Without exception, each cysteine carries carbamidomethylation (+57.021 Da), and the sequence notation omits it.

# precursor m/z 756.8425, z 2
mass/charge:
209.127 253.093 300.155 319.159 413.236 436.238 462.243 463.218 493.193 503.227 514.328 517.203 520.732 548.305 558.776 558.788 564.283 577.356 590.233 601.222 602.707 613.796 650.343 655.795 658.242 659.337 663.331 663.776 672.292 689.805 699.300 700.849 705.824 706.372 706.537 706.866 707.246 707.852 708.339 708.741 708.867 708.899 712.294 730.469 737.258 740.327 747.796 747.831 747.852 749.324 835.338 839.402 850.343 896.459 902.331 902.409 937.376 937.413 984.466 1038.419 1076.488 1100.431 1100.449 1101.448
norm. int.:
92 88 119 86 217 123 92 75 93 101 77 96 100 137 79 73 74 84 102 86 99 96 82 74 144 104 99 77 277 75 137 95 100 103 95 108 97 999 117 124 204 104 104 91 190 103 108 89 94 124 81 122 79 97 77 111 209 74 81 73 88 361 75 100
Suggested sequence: VAELYSIHNS[Phospho]GDK - 99%
Molecular formula: C62H98N17O25P; Theoretical neutral mass: 1511.6657 Da; Error: +3.1 ppm; Intensity explained: 30%; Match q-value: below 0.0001; Protein: Cytospin-A (SPECC1L, Q69YQ0); Location: 590-602; Protein's organism: Homo sapiens
Assigned peaks: b3 300.155, y3 319.159, b4 413.236, b6 663.331, parent-H3PO4(2+) 707.852, y6 737.258, parent-H2O(2+) 747.831, y8-H3PO4 839.402, y7 850.343, y8 937.376, y9 1100.449, y9 isotope 1101.448

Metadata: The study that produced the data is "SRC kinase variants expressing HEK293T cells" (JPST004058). organism=Homo sapiens. Conditions of this sample: strain: HEK293T; material: cell lysate; extract: TiO2 phosphopeptide enrichment. The peptides come from proteins digested with trypsin.